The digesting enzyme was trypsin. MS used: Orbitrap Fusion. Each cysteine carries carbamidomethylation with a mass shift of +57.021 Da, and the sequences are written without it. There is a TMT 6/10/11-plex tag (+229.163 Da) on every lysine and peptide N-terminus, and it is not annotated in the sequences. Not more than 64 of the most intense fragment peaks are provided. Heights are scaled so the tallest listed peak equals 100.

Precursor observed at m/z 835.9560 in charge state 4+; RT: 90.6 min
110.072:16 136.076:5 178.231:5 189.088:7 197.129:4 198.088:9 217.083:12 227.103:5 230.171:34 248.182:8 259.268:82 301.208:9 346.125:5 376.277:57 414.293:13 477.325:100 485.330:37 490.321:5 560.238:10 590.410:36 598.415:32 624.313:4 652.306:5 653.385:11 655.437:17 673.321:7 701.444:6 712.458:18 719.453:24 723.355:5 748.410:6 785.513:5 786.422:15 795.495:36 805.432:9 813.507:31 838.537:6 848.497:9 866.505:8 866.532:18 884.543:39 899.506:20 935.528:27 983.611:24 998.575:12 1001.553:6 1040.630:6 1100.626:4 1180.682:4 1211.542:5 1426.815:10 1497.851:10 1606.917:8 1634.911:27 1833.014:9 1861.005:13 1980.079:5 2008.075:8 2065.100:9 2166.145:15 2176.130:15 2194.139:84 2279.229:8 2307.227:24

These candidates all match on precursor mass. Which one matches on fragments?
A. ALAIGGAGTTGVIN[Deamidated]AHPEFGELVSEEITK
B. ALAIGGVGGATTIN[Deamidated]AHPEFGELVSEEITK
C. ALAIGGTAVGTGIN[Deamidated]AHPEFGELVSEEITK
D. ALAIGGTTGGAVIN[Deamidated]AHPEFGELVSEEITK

(C)
Matched b and y ion counts: 21 for A, 21 for B, 25 for C and 22 for D.

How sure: 0.95
Assignments: 110.072 = immonium H, 189.088 = internal SE-CO, 217.083 = internal SE, 227.103 = internal PE, 230.171 = cleaved tag, 301.208 = b1, 346.125 = internal SEE, 376.277 = y1, 414.293 = b2, 477.325 = y2, 485.330 = b3, 560.238 = internal PEFGE, 590.410 = y3, 598.415 = b4, 655.437 = b5, 673.321 = internal PEFGEL, 701.444 = y4-H2O, 712.458 = b6, 719.453 = y4, 785.513 = a7, 795.495 = b7-H2O, 805.432 = y12²⁺, 813.507 = b7, 848.497 = y5, 866.532 = b8-H2O, 884.543 = b8, 935.528 = y6, 983.611 = b9, 1040.630 = b10, 1426.815 = b14, 1497.851 = b15, 1606.917 = a16, 1634.911 = b16, 1833.014 = a18, 1861.005 = b18, 1980.079 = a19, 2008.075 = b19, 2065.100 = b20, 2166.145 = a21, 2176.130 = b21-H2O, 2194.139 = b21, 2279.229 = a22, 2307.227 = b22